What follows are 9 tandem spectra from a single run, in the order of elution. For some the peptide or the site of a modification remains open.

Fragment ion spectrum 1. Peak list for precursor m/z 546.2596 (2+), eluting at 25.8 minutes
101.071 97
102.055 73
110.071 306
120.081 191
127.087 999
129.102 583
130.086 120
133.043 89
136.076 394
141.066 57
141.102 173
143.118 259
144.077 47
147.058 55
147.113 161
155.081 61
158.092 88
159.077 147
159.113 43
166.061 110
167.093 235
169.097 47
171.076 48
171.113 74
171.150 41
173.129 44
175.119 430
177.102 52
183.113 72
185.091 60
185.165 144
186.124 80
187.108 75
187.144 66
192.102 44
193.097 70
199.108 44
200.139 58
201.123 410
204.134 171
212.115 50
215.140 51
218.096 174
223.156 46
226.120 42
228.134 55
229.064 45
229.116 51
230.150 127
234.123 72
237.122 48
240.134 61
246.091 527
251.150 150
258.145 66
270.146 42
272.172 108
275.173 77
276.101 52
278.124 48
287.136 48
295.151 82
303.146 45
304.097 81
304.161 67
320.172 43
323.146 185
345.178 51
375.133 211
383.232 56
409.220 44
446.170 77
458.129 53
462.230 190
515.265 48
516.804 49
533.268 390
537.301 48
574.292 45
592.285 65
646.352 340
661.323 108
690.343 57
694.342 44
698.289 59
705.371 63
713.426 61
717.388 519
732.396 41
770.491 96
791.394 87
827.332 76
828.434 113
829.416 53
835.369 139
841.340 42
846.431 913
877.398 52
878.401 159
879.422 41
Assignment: (carb)-AMEALASAER (prob. 0.75)
Peaks accounted for: 175.119 is y1 | 304.161 is y2 | 462.230 is y4 | 533.268 is y5 | 646.352 is y6 | 717.388 is y7 | 846.431 is y8 | 246.091 is b2 | 375.133 is b3 | 446.170 is b4 | 158.092 is y1-NH3 | 287.136 is y2-NH3 | 218.096 is a2 | 102.055 is Imm-E

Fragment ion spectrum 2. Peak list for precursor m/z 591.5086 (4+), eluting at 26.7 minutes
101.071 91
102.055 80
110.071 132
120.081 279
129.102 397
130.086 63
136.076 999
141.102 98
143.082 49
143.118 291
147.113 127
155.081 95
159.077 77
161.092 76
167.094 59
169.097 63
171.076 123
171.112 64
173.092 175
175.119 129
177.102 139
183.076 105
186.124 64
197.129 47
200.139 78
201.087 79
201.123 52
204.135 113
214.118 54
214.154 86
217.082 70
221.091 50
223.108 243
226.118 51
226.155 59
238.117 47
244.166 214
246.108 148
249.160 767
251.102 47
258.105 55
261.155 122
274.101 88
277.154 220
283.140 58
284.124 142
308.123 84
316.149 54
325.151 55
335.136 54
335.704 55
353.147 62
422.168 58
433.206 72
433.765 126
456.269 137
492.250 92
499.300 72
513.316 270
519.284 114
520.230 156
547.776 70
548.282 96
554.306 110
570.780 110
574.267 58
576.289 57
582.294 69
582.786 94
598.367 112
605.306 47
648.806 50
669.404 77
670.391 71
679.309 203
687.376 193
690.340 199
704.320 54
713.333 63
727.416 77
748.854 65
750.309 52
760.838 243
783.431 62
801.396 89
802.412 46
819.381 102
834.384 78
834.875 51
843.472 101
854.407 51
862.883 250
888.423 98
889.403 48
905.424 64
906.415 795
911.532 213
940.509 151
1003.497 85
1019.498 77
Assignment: EATSSYGFYGC(cam)HC(cam)GVGGK(cam)GSPK (prob. 0.70)
Peaks accounted for: 147.113 is y1 | 244.166 is y2 | 687.376 is y7 | 843.472 is y9 | 1003.497 is y10 | 570.780 is y11++ | 679.309 is y13++ | 760.838 is y14++ | 862.883 is y16++ | 201.087 is b2 | 129.102 is y1-H2O | 130.086 is y1-NH3 | 226.155 is y2-H2O | 183.076 is b2-H2O | 284.124 is b3-H2O | 102.055 is a1 | 173.092 is a2 | 214.118 is internal GVG | 308.123 is internal SYG | 110.071 is Imm-H | 120.081 is Imm-F | 136.076 is Imm-Y

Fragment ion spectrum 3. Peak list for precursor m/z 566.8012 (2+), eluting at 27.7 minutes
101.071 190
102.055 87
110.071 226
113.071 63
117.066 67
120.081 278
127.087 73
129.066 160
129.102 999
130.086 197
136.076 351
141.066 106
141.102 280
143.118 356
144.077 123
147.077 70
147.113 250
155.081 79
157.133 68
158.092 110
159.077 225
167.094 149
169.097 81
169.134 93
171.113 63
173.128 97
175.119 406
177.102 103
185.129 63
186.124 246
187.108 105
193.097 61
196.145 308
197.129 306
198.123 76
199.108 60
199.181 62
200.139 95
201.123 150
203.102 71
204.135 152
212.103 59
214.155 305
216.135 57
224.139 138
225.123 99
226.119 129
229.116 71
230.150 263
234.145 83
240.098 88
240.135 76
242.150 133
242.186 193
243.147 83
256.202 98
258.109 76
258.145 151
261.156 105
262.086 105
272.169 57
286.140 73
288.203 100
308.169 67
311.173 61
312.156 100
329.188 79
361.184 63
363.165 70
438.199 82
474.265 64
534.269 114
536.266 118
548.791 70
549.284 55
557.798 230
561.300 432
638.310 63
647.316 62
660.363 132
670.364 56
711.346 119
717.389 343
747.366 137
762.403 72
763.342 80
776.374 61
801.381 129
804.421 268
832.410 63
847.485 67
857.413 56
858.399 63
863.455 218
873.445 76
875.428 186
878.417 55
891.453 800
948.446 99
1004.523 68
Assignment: QLSSGVSE(cam)IR (prob. 0.90)
Chemical formula: C46H81N15O18; Mass error: -0.5 ppm; Bond coverage: 8 of 9
Peaks accounted for: 175.119 is y1 | 288.203 is y2 | 474.265 is y3 | 561.300 is y4 | 660.363 is y5 | 717.389 is y6 | 804.421 is y7 | 891.453 is y8 | 242.150 is b2 | 158.092 is y1-NH3 | 873.445 is y8-H2O | 224.139 is b2-H2O | 225.123 is b2-NH3 | 311.173 is b3-H2O | 312.156 is b3-NH3 | 101.071 is a1 | 214.155 is a2 | 557.798 is prec-H2O++

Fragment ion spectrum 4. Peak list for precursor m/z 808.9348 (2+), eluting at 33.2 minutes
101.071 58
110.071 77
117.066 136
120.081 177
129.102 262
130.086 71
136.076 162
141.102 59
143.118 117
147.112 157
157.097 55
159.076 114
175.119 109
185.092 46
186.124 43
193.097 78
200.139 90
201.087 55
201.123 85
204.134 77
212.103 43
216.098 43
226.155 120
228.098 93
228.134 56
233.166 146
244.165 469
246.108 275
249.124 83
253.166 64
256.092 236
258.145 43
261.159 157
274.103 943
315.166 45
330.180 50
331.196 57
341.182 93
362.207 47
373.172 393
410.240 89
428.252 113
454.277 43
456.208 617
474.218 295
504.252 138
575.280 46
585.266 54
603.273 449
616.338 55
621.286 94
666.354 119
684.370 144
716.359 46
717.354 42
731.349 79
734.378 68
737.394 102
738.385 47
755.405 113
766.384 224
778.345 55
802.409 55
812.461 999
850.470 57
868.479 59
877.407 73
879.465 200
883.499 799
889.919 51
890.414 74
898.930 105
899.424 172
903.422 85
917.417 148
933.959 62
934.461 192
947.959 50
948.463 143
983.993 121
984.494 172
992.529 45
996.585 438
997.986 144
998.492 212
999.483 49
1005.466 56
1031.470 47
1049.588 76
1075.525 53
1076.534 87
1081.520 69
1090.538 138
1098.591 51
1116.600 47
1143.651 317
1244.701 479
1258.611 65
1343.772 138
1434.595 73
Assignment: (cam)-SEVTFLAPVTRPDK (prob. 0.60) / SE(cam)VTFLAPVTRPDK (prob. 0.10)
Peaks accounted for, taking the likeliest candidate: 147.112 is y1 | 616.338 is y5 | 812.461 is y7 | 883.499 is y8 | 996.585 is y9 | 1143.651 is y10 | 1244.701 is y11 | 1343.772 is y12 | 274.103 is b2 | 373.172 is b3 | 474.218 is b4 | 621.286 is b5 | 734.378 is b6 | 129.102 is y1-H2O | 130.086 is y1-NH3 | 341.182 is y3-H2O | 256.092 is b2-H2O | 456.208 is b4-H2O | 603.273 is b5-H2O | 716.359 is b6-H2O | 117.066 is a1 | 246.108 is a2 | 201.123 is internal VT | 233.166 is internal FL-CO | 249.124 is internal TF | 261.159 is internal FL | 362.207 is internal TFL | 454.277 is internal PVTR | 666.354 is internal PVTRPD | 120.081 is Imm-F

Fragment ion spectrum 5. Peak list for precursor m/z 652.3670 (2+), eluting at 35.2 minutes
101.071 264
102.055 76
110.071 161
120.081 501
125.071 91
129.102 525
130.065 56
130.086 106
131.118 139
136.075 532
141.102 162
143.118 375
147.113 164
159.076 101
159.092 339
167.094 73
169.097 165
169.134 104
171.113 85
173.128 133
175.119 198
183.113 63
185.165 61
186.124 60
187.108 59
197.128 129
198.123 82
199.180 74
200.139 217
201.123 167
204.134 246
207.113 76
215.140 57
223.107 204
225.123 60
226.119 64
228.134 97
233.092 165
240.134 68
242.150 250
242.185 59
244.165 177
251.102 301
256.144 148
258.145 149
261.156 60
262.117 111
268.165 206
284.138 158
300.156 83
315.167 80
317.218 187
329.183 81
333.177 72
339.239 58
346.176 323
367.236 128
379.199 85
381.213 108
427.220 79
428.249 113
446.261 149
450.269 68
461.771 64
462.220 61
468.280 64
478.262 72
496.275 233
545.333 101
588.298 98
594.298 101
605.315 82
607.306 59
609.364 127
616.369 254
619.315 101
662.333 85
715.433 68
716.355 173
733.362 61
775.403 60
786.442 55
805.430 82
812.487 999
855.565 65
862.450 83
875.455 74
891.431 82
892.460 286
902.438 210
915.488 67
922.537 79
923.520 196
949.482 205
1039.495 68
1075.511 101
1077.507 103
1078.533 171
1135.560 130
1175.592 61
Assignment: YSLQPVAVE(cam)LK (prob. 0.45) / YSLQPVAVELK(cam) (prob. 0.15)
Peaks accounted for, taking the likeliest candidate: 147.113 is y1 | 446.261 is y3 | 545.333 is y4 | 616.369 is y5 | 715.433 is y6 | 812.487 is y7 | 251.102 is b2 | 129.102 is y1-H2O | 130.086 is y1-NH3 | 242.185 is y2-H2O | 428.249 is y3-H2O | 922.537 is y8-H2O | 923.520 is y8-NH3 | 461.771 is y8-H2O++ | 233.092 is b2-H2O | 346.176 is b3-H2O | 223.107 is a2 | 268.165 is internal PVA | 329.183 is internal SLQ | 367.236 is internal PVAV | 101.071 is Imm-Q | 136.075 is Imm-Y

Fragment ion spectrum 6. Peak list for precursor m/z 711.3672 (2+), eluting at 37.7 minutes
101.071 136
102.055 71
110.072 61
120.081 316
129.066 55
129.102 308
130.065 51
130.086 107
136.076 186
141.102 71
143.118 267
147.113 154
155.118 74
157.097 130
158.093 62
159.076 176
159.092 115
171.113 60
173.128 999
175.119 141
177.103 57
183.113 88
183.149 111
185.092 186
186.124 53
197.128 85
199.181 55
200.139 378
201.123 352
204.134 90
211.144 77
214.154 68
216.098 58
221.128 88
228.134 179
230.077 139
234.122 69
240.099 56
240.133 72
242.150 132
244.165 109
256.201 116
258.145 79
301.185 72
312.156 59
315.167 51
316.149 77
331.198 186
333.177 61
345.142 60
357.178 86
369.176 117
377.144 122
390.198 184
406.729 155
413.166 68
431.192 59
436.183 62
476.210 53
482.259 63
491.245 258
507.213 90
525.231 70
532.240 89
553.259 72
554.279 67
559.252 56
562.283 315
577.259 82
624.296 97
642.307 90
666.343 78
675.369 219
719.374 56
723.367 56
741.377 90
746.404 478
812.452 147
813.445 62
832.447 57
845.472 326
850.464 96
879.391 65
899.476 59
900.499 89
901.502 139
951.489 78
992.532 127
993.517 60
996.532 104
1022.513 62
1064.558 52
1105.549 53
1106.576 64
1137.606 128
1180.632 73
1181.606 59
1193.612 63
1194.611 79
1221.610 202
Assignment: TVDNFVALATGE(cam)K (prob. 0.75)
Peaks accounted for: 147.113 is y1 | 333.177 is y2 | 390.198 is y3 | 491.245 is y4 | 562.283 is y5 | 675.369 is y6 | 746.404 is y7 | 845.472 is y8 | 992.532 is y9 | 1106.576 is y10 | 1221.610 is y11 | 201.123 is b2 | 316.149 is b3 | 577.259 is b5 | 129.102 is y1-H2O | 130.086 is y1-NH3 | 315.167 is y2-H2O | 183.113 is b2-H2O | 413.166 is b4-NH3 | 559.252 is b5-H2O | 173.128 is a2 | 345.142 is internal TGE(cam) | 377.144 is internal DNF | 120.081 is Imm-F

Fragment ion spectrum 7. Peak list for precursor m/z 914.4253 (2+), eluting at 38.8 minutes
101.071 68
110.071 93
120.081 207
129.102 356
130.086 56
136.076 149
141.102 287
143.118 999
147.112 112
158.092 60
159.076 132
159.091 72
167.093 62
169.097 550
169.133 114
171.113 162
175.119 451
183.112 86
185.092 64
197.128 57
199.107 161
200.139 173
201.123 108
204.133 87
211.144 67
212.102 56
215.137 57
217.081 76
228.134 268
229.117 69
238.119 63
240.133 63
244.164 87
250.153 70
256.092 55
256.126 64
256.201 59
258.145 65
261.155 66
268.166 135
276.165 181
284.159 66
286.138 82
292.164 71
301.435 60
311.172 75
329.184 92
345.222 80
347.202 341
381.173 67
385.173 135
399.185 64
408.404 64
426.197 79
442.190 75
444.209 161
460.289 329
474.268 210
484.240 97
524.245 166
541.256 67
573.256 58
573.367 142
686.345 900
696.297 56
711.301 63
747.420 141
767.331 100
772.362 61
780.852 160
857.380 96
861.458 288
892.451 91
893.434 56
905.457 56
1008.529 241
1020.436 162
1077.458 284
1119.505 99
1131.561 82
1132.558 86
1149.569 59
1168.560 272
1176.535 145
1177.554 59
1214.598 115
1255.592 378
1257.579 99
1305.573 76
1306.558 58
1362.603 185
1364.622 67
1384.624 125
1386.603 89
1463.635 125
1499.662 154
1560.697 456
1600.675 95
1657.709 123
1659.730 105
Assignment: APVPTGEVYFAD(cam)SFDR (prob. 0.70)
Peaks accounted for: 175.119 is y1 | 524.245 is y4 | 696.297 is y5 | 767.331 is y6 | 1077.458 is y8 | 1176.535 is y9 | 1305.573 is y10 | 1362.603 is y11 | 1463.635 is y12 | 1560.697 is y13 | 780.852 is y13++ | 169.097 is b2 | 268.166 is b3 | 1132.558 is b11 | 158.092 is y1-NH3 | 250.153 is b3-H2O | 347.202 is b4-H2O | 141.102 is a2 | 286.138 is internal GEV | 385.173 is internal PTGE | 484.240 is internal PTGEV | 120.081 is Imm-F | 136.076 is Imm-Y

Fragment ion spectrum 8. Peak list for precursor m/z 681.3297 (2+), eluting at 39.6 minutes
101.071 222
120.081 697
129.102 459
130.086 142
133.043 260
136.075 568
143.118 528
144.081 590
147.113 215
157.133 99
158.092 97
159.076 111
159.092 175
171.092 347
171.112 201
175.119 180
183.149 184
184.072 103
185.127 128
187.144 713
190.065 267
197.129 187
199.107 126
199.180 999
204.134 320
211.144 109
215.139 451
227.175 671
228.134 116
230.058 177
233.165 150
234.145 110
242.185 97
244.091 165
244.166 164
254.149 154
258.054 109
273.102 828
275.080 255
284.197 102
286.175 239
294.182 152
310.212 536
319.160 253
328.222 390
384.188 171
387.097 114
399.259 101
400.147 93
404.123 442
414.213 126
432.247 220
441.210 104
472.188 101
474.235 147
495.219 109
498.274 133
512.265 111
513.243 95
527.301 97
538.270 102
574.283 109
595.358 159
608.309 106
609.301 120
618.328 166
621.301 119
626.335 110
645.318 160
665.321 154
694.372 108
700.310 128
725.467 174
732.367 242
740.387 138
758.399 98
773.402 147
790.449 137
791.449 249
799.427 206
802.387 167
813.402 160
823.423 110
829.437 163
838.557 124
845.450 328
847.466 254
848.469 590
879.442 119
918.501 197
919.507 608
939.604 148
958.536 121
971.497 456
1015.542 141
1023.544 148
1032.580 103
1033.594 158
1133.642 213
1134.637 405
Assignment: C(cam)NEIINWLD(cam)K (prob. 0.40)
Peaks accounted for: 147.113 is y1 | 319.160 is y2 | 432.247 is y3 | 618.328 is y4 | 732.367 is y5 | 845.450 is y6 | 958.536 is y7 | 275.080 is b2 | 404.123 is b3 | 129.102 is y1-H2O | 130.086 is y1-NH3 | 258.054 is b2-NH3 | 387.097 is b3-NH3 | 133.043 is a1 | 159.092 is Imm-W

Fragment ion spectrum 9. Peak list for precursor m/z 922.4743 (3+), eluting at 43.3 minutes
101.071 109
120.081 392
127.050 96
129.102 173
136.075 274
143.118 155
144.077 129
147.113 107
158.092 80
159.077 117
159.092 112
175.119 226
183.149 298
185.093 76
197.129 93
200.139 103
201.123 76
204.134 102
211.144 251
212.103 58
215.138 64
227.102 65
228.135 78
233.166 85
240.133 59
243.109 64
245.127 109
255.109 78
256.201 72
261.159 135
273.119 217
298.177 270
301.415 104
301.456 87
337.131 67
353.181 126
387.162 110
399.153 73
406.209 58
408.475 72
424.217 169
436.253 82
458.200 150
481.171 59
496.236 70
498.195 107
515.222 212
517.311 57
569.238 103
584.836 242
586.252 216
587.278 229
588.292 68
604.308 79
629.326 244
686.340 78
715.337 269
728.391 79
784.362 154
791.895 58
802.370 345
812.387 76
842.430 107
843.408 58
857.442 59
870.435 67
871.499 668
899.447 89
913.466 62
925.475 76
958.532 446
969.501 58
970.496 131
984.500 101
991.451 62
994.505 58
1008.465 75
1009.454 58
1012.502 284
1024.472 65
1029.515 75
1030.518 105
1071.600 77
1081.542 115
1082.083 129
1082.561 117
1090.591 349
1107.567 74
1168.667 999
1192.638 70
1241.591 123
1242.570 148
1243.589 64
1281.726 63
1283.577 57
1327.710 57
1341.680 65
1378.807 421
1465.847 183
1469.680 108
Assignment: (cam)-NTNAGAPPGTAYQSPLPLSPGSLSALAR (prob. 0.65)
Peaks accounted for: 175.119 is y1 | 517.311 is y5 | 871.499 is y9 | 436.253 is y9++ | 958.532 is y10 | 1168.667 is y12 | 584.836 is y12++ | 1378.807 is y14 | 1465.847 is y15 | 1090.591 is y22++ | 273.119 is b2 | 387.162 is b3 | 458.200 is b4 | 515.222 is b5 | 158.092 is y1-NH3 | 1082.083 is y22-NH3++ | 255.109 is b2-H2O | 498.195 is b5-NH3 | 991.451 is b11-H2O | 144.077 is a1 | 245.127 is a2 | 159.077 is internal GT | 183.149 is internal PL-CO | 185.093 is internal SP | 201.123 is internal LS | 211.144 is internal PL | 243.109 is internal NAG | 298.177 is internal SPL | 353.181 is internal PPGT | 424.217 is internal PPGTA | 587.278 is internal PPGTAY | 101.071 is Imm-Q | 136.075 is Imm-Y

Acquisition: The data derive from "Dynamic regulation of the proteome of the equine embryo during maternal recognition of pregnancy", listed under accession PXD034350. Sample origin: Equus caballus. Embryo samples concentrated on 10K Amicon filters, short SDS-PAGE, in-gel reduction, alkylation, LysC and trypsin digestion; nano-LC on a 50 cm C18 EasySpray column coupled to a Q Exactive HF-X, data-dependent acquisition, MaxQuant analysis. Sample details: material: embryo (conceptus). Digest: trypsin. How were the ions fragmented? By HCD.